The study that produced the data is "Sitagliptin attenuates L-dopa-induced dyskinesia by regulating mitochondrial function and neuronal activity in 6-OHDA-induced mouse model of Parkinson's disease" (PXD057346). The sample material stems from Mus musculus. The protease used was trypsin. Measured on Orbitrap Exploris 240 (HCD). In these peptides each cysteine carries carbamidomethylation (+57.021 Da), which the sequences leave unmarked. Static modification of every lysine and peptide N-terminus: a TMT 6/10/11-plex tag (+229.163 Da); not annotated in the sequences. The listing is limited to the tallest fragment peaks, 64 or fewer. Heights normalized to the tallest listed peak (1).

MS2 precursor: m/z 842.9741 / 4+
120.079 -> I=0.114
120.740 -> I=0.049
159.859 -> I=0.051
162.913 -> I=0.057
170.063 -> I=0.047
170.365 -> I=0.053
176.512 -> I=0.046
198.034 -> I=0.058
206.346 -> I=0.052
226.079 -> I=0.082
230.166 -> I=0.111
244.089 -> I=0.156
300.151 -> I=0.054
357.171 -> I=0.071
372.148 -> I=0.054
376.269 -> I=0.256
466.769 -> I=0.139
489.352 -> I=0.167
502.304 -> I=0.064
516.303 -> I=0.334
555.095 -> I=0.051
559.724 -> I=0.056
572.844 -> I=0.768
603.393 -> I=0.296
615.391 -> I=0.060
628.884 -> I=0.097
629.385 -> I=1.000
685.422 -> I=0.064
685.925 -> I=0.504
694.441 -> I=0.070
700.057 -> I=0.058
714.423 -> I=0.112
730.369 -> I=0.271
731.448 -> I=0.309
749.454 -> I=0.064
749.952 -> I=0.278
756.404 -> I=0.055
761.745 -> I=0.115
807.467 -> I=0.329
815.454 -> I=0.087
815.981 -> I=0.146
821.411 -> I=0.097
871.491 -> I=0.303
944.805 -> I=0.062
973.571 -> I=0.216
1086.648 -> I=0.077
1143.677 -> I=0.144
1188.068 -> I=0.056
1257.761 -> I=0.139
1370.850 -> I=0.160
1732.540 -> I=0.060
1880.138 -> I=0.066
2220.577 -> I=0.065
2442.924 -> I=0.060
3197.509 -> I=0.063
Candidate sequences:
#1 KSEEVLLLQDQINEQGLEIQNLK (0.99)
Chemical formula: C140[13C]12H257N34[15N]3O47
Calculated mass: 3367.9171 Da
Mass error: -14.8 ppm
Intensity explained: 71%
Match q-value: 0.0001
Taxon: Mus musculus
What each peak is: tag ion (230.166), int. QD (244.089), int. GLE (300.151), int. LQD (357.171), int. QDQ (372.148), y1 (376.269), b4^2 (466.769), y2 (489.352), b5^2 (516.303), b6^2 (572.844), y3 (603.393), b7^2 (629.385), b8^2 (685.925), y4-NH3 (714.423), y4 (731.448), b9^2 (749.952), b10^2 (807.467), b11^2 (871.491), y6 (973.571), y7 (1086.648), y8 (1143.677), b7 (1257.761), b8 (1370.850)